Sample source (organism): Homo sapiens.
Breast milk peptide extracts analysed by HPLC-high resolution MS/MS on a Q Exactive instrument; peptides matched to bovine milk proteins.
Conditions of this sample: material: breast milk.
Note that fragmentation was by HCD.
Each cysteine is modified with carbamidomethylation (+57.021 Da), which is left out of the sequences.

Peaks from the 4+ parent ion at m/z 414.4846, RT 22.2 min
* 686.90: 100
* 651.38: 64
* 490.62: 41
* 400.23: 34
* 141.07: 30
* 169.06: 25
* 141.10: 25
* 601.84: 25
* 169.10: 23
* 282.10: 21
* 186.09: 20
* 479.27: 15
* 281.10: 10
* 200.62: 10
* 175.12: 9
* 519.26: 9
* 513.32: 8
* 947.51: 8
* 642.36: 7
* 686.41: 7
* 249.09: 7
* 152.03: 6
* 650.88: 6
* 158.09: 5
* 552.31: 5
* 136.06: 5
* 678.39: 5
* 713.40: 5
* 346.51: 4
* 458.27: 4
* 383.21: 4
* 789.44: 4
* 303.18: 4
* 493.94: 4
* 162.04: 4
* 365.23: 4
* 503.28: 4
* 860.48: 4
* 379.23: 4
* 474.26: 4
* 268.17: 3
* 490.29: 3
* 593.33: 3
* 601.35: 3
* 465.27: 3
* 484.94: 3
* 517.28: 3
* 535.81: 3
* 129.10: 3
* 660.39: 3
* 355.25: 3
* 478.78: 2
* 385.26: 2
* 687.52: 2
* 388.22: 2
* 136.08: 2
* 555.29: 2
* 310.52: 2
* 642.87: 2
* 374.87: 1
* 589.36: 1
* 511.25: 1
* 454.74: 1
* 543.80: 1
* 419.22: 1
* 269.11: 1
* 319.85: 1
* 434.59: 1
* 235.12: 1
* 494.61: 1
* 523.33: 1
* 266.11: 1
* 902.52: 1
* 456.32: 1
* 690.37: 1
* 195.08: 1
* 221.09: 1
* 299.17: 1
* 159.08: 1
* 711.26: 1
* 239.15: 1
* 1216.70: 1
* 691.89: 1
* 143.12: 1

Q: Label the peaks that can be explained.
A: 141.10 is internal PA-CO | 158.09 is a2 | 169.06 is b2-NH3 | 169.10 is internal PA | 175.12 is y1 | 186.09 is b2 | 200.62 is y3++ | 235.12 is internal PH | 266.11 is b3-NH3 | 268.17 is internal PAV | 303.18 is y2 | 355.25 is internal VVR | 383.21 is y3-NH3 | 400.23 is y3 | 434.59 is y11+++ | 458.27 is y12+++ | 474.26 is y8++ | 490.29 is internal VRPH | 490.62 is y13+++ | 513.32 is y4 | 523.33 is internal PAVVR | 543.80 is y9-NH3++ | 552.31 is parent+++ | 593.33 is y10-NH3++ | 601.84 is y10++ | 642.36 is y5 | 642.87 is y11-NH3++ | 651.38 is y11++ | 678.39 is y12-NH3++ | 686.90 is y12++ | 713.40 is y6 | 947.51 is y8

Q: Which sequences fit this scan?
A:
- ANPAVVRPHAQ[Deamidated]IPQR [near certain]